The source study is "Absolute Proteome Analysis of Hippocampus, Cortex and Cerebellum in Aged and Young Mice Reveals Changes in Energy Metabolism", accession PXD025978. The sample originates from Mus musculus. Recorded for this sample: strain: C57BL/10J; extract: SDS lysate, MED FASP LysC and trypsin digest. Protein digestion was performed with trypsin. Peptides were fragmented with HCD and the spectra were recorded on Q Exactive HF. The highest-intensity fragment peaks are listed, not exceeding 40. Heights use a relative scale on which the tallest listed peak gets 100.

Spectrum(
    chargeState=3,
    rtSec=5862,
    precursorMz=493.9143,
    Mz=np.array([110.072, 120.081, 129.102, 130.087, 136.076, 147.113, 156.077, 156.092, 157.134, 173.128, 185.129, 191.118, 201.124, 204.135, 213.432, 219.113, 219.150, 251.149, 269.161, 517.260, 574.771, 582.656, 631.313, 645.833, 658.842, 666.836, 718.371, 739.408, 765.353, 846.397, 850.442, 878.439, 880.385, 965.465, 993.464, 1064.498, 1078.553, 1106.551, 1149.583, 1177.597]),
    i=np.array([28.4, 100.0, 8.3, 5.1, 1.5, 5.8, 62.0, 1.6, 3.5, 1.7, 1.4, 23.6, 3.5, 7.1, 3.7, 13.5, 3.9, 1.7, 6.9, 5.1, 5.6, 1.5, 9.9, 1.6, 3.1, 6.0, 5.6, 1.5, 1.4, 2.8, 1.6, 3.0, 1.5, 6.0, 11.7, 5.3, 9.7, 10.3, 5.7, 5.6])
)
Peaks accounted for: 156.077 (y1+), 269.161 (y2+), 517.260 (y9++), 574.771 (y10++), 631.313 (y11++), 666.836 (y12++), 219.113 (b2+), 993.464 (b9+), 1064.498 (b10+), 251.149 (y2-H2O+), 191.118 (a2+), 965.465 (a9+), 157.134 (internal AL-CO), 185.129 (internal AL), 110.072 (Imm-H), 120.081 (Imm-F)
Likeliest peptide: FALDMARGMAFLH, firm, 99%
Modifications: none | Chemical formula: C67H102N18O16S2 | Monoisotopic mass: 1478.7163 Da | Error: +3.2 ppm | Bond coverage: 8 of 12 | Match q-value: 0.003 | Species: Mus musculus | Cleavage: one end was not made by the enzyme | Stretches of unproven order: M5-M9